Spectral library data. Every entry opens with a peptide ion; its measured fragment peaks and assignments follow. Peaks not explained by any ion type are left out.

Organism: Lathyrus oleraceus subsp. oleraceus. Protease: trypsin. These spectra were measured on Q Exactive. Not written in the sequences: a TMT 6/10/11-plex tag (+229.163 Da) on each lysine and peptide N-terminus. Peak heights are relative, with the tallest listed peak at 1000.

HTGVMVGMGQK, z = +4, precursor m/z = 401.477
110.0715  158 <imm H>
158.0934  26 <GQ-CO internal>
161.0744  16 <GM-CO internal>
184.1181  33 <b1²⁺>
186.0873  19 <GQ internal>
189.0688  16 <GM internal>
203.1214  40 <VM-CO internal>
225.6367  30 <b2-H2O²⁺>
230.1701  459 <whole tag>
231.1159  21 <VM internal>
244.1575  34 <y2-NH3²⁺>
288.1373  22 <GVM internal>
339.2339  110 <a1>
359.2486  16 <y1-NH3>
367.2289  136 <b1>
376.2753  618 <y1>
450.2661  14 <b2-H2O>
456.2517  25 <b7²⁺>
468.2762  66 <b2>
486.3231  51 <y2-H2O>
487.3073  177 <y2-NH3>
504.3345  91 <y2>
507.2860  170 <b3-H2O>
525.2984  569 <b3>
544.3299  104 <y3-NH3>
561.3549  154 <y3>
596.3708  650 <a4>
606.3539  15 <b4-H2O>
624.3663  1000 <b4>
755.4062  314 <b5>
854.4780  20 <b6>
911.4954  25 <b7>
Certainty: 99%

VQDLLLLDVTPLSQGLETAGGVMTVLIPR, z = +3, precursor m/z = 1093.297
112.0871  19 <imm R-NH3>
143.1180  19 <GL-CO internal>
158.0925  24 <y1-NH3>
171.1127  27 <GL internal>
173.1286  15 <VT-CO internal>
175.1190  186 <y1>
183.1492  133 <PL-CO internal>
199.1077  17 <TP internal>
199.1807  17 <LL-CO internal>
201.1234  60 <VT internal>
211.1440  90 <PL internal>
227.1755  24 <LL internal>
229.1183  32 <DL internal>
230.1704  106 <whole tag>
254.1591  30 <y2-H2O>
255.1452  96 <y2-NH3>
272.1717  591 <y2>
273.1195  69 <SQG internal>
280.1653  54 <VTP-H2O internal>
298.1396  20 <DVT-H2O internal>
298.1763  87 <VTP internal>
299.1721  15 <QGL internal>
301.2436  44 <a1>
312.1916  15 <TPL internal>
314.1533  36 <VMT-H2O internal>
314.2065  26 <TVL internal>
316.1496  35 <DVT internal>
329.2384  76 <b1>
332.1631  18 <VMT internal>
342.2024  63 <DLL internal>
357.1775  20 <QDL internal>
368.2289  16 <y3-NH3>
385.2558  147 <y3>
386.2025  33 <LSQG internal>
399.2236  15 <TPLS internal>
426.2357  45 <PLSQ internal>
445.2473  14 <MTVL internal>
455.2868  16 <DLLL internal>
457.2975  73 <b2>
483.2567  63 <PLSQG internal>
498.3403  132 <y4>
572.3242  546 <b3>
597.4077  57 <y5>
657.4135  19 <a4>
685.4083  509 <b4>
698.4584  36 <y6>
770.4965  59 <a5>
798.4923  1000 <b5>
829.4970  124 <y7>
883.5830  40 <a6>
911.5781  691 <b6>
928.5634  38 <y8>
985.5852  109 <y9>
996.6635  18 <a7>
1024.6626  271 <b7>
1042.6083  343 <y10>
1113.6454  143 <y11>
1139.6892  618 <b8>
1210.7585  14 <a9>
1214.6946  194 <y12>
1238.7568  175 <b9>
1321.7914  90 <b10-H2O>
1325.7274  21 <y13-H2O>
1339.7996  234 <b10>
1343.7323  155 <y13>
1456.8237  26 <y14>
1513.8397  105 <y15>
Certainty: 99%

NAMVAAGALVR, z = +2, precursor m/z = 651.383
112.0871  73 <imm R-NH3>
158.0924  161 <y1-NH3>
175.1189  785 <y1>
200.1029  85 <AAG internal>
230.1700  1000 <whole tag>
242.1497  78 <VAA internal>
257.1608  177 <y2-NH3>
271.1400  111 <AAGA internal>
274.1875  48 <y2>
299.1720  26 <VAAG internal>
302.1530  64 <AMV internal>
313.1872  77 <AGAL internal>
316.2175  154 <a1>
344.2126  456 <b1>
370.2458  54 <y3-NH3>
387.2520  158 <a2>
415.2498  533 <b2>
458.3078  54 <y4>
515.3312  47 <y5>
518.2955  85 <a3>
546.2910  657 <b3>
586.3696  87 <y6>
617.3635  72 <a4>
642.8721  75 <p-NH3²⁺>
645.3593  770 <b4>
657.4008  275 <y7>
716.3948  835 <b5>
756.4712  211 <y8>
787.4340  250 <b6>
844.4551  540 <b7>
887.5066  357 <y9>
915.4907  660 <b8>
958.5511  310 <y10>
1028.5757  62 <b9>
1301.7563  1000 <p>
Certainty: 99%

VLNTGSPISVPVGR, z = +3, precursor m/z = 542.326
112.0872  27 <imm R-NH3>
145.0608  20 <GS internal>
157.0972  30 <VG internal>
159.1128  38 <SV-CO internal>
167.0814  22 <SP-H2O internal>
169.1336  250 <VP-CO internal>
175.1190  189 <y1>
183.1493  452 <PI-CO internal>
185.0924  15 <SP internal>
187.1080  16 <SV internal>
197.1285  180 <VP internal>
201.1235  27 <IS internal>
211.1441  121 <PI internal>
215.1139  89 <y2-NH3>
230.1702  373 <whole tag>
232.1403  73 <y2>
254.1499  56 <PVG internal>
280.1656  197 <SPI-H2O internal>
284.1600  27 <SVP internal>
298.1762  138 <SPI internal>
301.2436  238 <a1>
314.1820  51 <y3-NH3>
329.2386  553 <b1>
331.2086  68 <y3>
410.2521  46 <y4-H2O>
411.2347  295 <y4-NH3>
414.3277  47 <a2>
428.2616  798 <y4>
442.3228  568 <b2>
527.3300  152 <y5>
528.3713  72 <a3>
556.3657  602 <b3>
596.3514  18 <y6-H2O>
614.3617  1000 <y6>
629.4186  109 <a4>
639.4030  317 <b4-H2O>
657.4131  219 <b4>
686.4401  45 <a5>
696.4240  69 <b5-H2O>
697.4120  21 <b5-NH3>
709.4357  15 <y7-H2O>
714.4346  355 <b5>
727.4460  297 <y7>
773.4716  268 <a6>
783.4562  261 <b6-H2O>
801.4666  290 <b6>
824.4992  365 <y8>
911.5269  32 <y9>
1080.6246  15 <b9-H2O>
Certainty: 99%

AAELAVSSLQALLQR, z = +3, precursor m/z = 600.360
143.1178  18 <AV-CO internal>
157.1337  12 <LA-CO internal>
158.0926  19 <y1-NH3>
171.1130  10 <AV internal>
173.1287  44 <SL-CO internal>
175.1191  151 <y1>
185.1288  25 <LA internal>
200.1031  34 <QA internal>
201.1236  19 <SL internal>
230.1704  110 <whole tag>
242.1499  83 <LQ internal>
273.2127  20 <a1>
286.1511  81 <y2-NH3>
301.2077  94 <b1>
303.1777  63 <y2>
313.1873  80 <LQA internal>
372.2444  87 <b2>
399.2354  35 <y3-NH3>
400.2193  15 <SLQA internal>
416.2616  103 <y3>
426.2724  14 <LQAL internal>
473.2930  73 <a3>
501.2876  637 <b3>
512.3193  11 <y4-NH3>
529.3458  126 <y4>
583.3572  14 <y5-NH3>
586.3766  100 <a4>
614.3715  799 <b4>
657.4131  61 <a5>
685.4088  1000 <b5>
711.4155  94 <y6-NH3>
728.4421  274 <y6>
756.4816  16 <a6>
784.4769  132 <b6>
841.5227  85 <y7>
853.4991  84 <b7-H2O>
871.5041  24 <b7>
928.5613  103 <y8>
940.5267  71 <b8-H2O>
998.5656  12 <y9-NH3>
1015.5917  169 <y9>
1114.6632  10 <y10>
Certainty: 99%